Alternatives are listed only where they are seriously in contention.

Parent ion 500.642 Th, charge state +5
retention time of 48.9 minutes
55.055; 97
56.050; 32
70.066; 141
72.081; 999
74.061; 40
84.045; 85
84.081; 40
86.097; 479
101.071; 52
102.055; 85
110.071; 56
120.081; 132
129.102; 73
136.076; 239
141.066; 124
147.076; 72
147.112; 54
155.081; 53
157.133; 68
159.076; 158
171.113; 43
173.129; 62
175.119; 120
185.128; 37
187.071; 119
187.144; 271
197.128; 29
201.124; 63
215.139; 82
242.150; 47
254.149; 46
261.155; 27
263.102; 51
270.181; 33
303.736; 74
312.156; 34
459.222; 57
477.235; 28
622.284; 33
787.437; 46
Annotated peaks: 175.119: y1 +R, 263.102: b2 +FD, 477.235: b4 +LT, 459.222: b4-18, 622.284: b5-18, 159.076: internal GE-28, 187.071: internal GE, 187.144: internal LT-28, 197.128: internal PV, 215.139: internal LT, 70.066: immonium P, 72.081: immonium V, 74.061: immonium T, 84.045: immonium E-18, 86.097: immonium L/I, 101.071: immonium Q, 102.055: immonium E, 110.071: immonium H, 120.081: immonium F, 136.076: immonium Y
Possible peptides:
- FDLTYVGEDGQDNHRPVMLHR	possible
Measured neutral mass: 2498.174 Da

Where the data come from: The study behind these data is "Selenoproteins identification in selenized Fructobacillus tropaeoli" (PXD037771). The sample derives from Fructobacillus tropaeoli. Sample conditions: strain: CRL 2034; material: cell-free extract; medium: MRSf; time: 24 h growth; extract: size-exclusion chromatography selenium peak fraction, trypsin digest. Proteins were digested with trypsin. Precursors were fragmented using HCD; instrument: Q Exactive HF.